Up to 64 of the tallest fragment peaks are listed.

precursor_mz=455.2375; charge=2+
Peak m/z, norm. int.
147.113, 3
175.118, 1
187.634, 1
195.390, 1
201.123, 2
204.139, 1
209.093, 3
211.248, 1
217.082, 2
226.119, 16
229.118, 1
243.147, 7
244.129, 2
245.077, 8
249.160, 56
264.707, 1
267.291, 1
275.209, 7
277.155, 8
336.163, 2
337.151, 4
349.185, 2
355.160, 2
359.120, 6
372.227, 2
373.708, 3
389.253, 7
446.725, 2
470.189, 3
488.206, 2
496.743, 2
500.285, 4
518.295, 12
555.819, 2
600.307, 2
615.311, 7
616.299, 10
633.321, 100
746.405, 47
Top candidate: YLDENKK
Confidence: secure
Runners-up: n/a
Calculated monoisotopic mass: 908.4603 Da; Precursor mass error: +0.1 ppm; Intensity explained: 86%; Bond coverage: 6 of 6; Neutral mass: 908.460 Da
Matched peaks:
- 147.11: y1
- 201.12: int(LD-CO)
- 217.08: int(DE-CO)
- 229.12: int(LD)
- 243.15: int(NK)
- 245.08: int(DE)
- 249.16: a2
- 275.21: y2
- 277.16: b2
- 359.12: int(DEN)
- 372.23: y3-NH3
- 373.71: y6^2+
- 389.25: y3
- 446.73: precursor-NH3^2+
- 500.29: y4-H2O
- 518.30: y4
- 615.31: y5-H2O
- 616.30: y5-NH3
- 633.32: y5
- 746.41: y6

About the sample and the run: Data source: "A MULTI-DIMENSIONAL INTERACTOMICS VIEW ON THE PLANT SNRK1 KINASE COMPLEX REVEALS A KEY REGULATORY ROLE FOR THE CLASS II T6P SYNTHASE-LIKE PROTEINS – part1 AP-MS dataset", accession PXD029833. The specimen is from Arabidopsis thaliana. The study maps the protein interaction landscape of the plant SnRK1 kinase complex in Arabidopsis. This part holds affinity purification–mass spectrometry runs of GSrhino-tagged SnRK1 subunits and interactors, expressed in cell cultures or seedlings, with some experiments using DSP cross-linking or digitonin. Peptides were generated by digestion with trypsin.